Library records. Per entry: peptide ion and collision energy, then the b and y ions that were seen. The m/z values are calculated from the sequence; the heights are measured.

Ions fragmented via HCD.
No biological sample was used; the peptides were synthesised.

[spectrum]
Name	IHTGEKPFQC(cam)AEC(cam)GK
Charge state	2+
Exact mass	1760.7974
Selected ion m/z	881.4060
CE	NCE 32
147.113 5 y1, 204.134 19 y2, 251.150 100 b2, 352.198 27 b3,
364.165 43 y3, 493.208 12 y4, 538.262 15 b5, 564.245 13 y5,
666.357 24 b6, 724.275 9 y6, 756.334 33 y13²⁺, 824.864 37 y14²⁺,
1096.455 65 y9, 1224.550 20 y10, 1398.647 9 b12, 1410.614 18 y12,
1511.662 30 y13

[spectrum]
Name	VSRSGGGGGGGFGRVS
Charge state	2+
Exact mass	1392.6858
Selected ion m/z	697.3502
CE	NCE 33
595.295 100 b14²⁺, 644.829 20 b15²⁺, 964.460 20 y12, 1051.492 40 y13

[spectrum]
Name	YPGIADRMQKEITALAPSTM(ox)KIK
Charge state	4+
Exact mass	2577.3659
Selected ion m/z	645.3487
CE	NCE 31
147.113 17 y1, 260.197 5 y2, 261.123 12 b2, 268.167 6 y4²⁺,
318.145 9 b3, 362.207 1 y6²⁺, 388.292 1 y3, 410.733 100 y7²⁺,
431.229 7 b4, 446.252 17 y8²⁺, 501.926 1 b13³⁺, 502.266 3 b5,
502.794 1 y9²⁺, 525.605 6 b14³⁺, 535.327 1 y4, 563.299 7 b15³⁺,
580.798 3 b10²⁺, 586.978 5 b16³⁺, 588.836 2 y11²⁺, 619.329 1 b17³⁺,
636.375 8 y5, 701.861 5 b12²⁺, 716.722 8 y19³⁺, 723.407 16 y6,
752.385 7 b13²⁺, 754.417 3 y20³⁺, 773.424 15 y21³⁺, 787.903 18 b14²⁺,
805.775 7 y22³⁺, 820.460 76 y7, 844.445 9 b15²⁺, 879.964 9 b16²⁺,
891.497 14 y8, 1004.581 3 y9, 1032.493 3 b9, 1075.618 2 y10

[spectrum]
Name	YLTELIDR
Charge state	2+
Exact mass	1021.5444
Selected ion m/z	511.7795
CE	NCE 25
175.119 3 y1, 277.155 26 b2, 290.146 3 y2, 373.706 5 y6²⁺,
378.202 4 b3, 403.230 7 y3, 430.248 1 y7²⁺, 507.245 2 b4,
516.314 14 y4, 620.329 1 b5, 645.357 14 y5, 746.404 100 y6,
859.488 10 y7

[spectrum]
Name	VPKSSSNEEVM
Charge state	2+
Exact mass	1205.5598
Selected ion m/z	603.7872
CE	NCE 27
150.058 33 y1, 197.128 3 b2, 249.127 29 y2, 325.223 3 b3,
378.169 1 y3, 415.206 9 b8²⁺, 479.727 64 b9²⁺, 499.287 2 b5,
529.262 24 b10²⁺, 554.253 12 y10²⁺, 700.362 5 b7, 829.405 14 b8,
958.448 100 b9, 1010.446 3 y9, 1057.516 30 b10, 1107.499 6 y10

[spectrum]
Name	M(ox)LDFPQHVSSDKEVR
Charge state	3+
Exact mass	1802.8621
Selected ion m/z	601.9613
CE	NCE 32
175.119 12 y1, 261.127 29 b2, 274.187 35 y2, 367.196 1 y6²⁺,
376.154 24 b3, 403.230 5 y3, 410.712 5 y7²⁺, 443.200 4 b7²⁺,
460.246 7 y8²⁺, 492.734 1 b8²⁺, 523.222 6 b4, 528.775 34 y9²⁺,
531.325 24 y4, 592.805 8 y10²⁺, 641.331 100 y11²⁺, 646.352 5 y5,
714.865 56 y12²⁺, 733.384 13 y6, 748.333 5 b6, 772.379 52 y13²⁺,
820.416 79 y7, 828.921 13 y14²⁺, 885.392 1 b7, 919.484 36 y8,
1056.543 20 y9, 1184.602 4 y10, 1281.655 4 y11

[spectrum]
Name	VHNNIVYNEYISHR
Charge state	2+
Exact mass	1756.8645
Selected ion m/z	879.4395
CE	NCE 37
175.119 38 y1, 237.135 100 b2, 312.178 11 y2, 351.178 27 b3,
399.210 13 y3, 465.220 17 b4, 578.305 16 b5, 675.357 19 y5,
918.443 19 y7, 1081.506 35 y8, 1180.575 38 y9, 1293.659 8 y10,
1407.702 13 y11, 1521.745 24 y12

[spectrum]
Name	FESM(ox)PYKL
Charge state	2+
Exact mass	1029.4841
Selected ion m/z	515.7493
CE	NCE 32
132.102 13 y1, 260.197 49 y2, 277.118 54 b2, 364.150 15 b3,
423.260 8 y3, 511.186 12 b4, 520.313 100 y4, 667.348 10 y5,
754.380 85 y6, 771.302 3 b6, 883.423 35 y7

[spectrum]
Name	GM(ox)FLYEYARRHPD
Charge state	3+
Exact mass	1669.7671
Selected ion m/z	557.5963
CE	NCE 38
134.045 3 y1, 205.064 30 b2, 231.098 31 y2, 352.133 7 b3,
368.156 6 y3, 376.202 1 y6²⁺, 457.733 16 y7²⁺, 522.255 8 y8²⁺,
524.258 4 y4, 603.786 53 y9²⁺, 652.316 4 b10²⁺, 660.328 44 y10²⁺,
733.862 100 y11²⁺

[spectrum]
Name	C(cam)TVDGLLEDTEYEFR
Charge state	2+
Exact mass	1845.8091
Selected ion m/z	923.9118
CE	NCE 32
175.119 15 y1, 262.086 37 b2, 322.187 25 y2, 361.154 11 b3,
451.230 8 y3, 476.181 12 b4, 601.272 4 y9²⁺, 614.293 21 y4,
743.336 8 y5, 844.384 50 y6, 959.411 42 y7, 1088.453 76 y8,
1201.537 100 y9, 1314.621 20 y10, 1371.643 56 y11, 1486.670 61 y12,
1585.738 23 y13

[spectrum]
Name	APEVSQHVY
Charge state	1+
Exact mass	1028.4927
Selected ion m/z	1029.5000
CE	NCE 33
169.097 8 b2, 281.150 6 y2, 298.140 26 b3, 397.208 19 b4,
418.208 52 y3, 484.240 7 b5, 546.267 7 y4, 612.299 24 b6,
633.299 15 y5, 732.367 13 y6, 749.358 100 b7, 848.426 66 b8,
861.410 3 y7, 958.463 7 y8

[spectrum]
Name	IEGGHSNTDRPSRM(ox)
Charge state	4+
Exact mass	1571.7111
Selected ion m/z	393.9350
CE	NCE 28
166.053 21 y1, 243.134 11 b2, 331.674 21 y5²⁺, 389.187 9 y6²⁺,
406.188 47 y10³⁺, 425.195 21 y11³⁺, 444.202 100 y12³⁺, 487.216 64 y13³⁺,
496.733 13 y8²⁺, 506.239 9 y4, 540.249 62 y9²⁺, 608.778 6 y10²⁺,
637.289 6 y11²⁺, 665.799 6 y12²⁺